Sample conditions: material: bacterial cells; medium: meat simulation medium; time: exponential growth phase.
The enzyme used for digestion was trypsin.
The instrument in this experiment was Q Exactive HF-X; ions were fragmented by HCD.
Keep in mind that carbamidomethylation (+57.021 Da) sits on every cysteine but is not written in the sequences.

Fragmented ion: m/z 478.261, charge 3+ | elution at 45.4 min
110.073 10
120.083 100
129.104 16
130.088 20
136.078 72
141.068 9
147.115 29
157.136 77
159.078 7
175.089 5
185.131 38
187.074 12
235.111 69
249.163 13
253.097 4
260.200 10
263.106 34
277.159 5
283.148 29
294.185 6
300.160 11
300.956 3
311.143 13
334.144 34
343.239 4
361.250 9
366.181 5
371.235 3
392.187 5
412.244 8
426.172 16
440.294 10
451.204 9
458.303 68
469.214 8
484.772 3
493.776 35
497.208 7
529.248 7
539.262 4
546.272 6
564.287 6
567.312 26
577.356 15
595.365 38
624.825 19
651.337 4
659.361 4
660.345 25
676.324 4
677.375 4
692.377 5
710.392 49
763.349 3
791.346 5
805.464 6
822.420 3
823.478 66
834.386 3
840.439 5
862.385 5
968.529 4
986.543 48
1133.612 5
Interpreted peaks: y(1) +K 147.12, y(2) +I 260.20, y(3) +T 361.25, y(4) +P 458.30, y(5) +H 595.37, y(6) +D 710.39, y(7) +L 823.48, y(7)++ 412.24, y(8) +Y 986.54, y(8)++ 493.78, y(9) +F 1133.61, y(9)++ 567.31, y(10)++ +D 624.83, y(11)++ +A 660.35, b(2) +IA 185.13, b(3) +D 300.16, y(1)-H2O 129.10, y(1)-NH3 130.09, y(3)-H2O 343.24, y(4)-H2O 440.29, y(5)-H2O 577.36, y(6)-H2O 692.38, y(7)-H2O 805.46, y(8)-H2O 968.53, y(8)-H2O++ 484.77, y(11)-H2O++ 651.34, a(2) 157.14, int. AD-CO 159.08, int. AD 187.07, int. DF-CO 235.11, int. YL-CO 249.16, int. DH 253.10, int. DF 263.11, int. YL 277.16, int. FY-CO 283.15, int. FY 311.14, int. ADF 334.14, int. LDH 366.18, int. YLD 392.19, int. DFY 426.17, int. DHPT 451.20, int. ADFY 497.21, int. YLDH 529.25, Imm-H 110.07, Imm-F 120.08, Imm-Y 136.08
Peptide: IADFYLDHPTIK
Match confidence: 99%
Matched intensity: 93%
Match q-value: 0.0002
Residues whose order the peaks leave open: none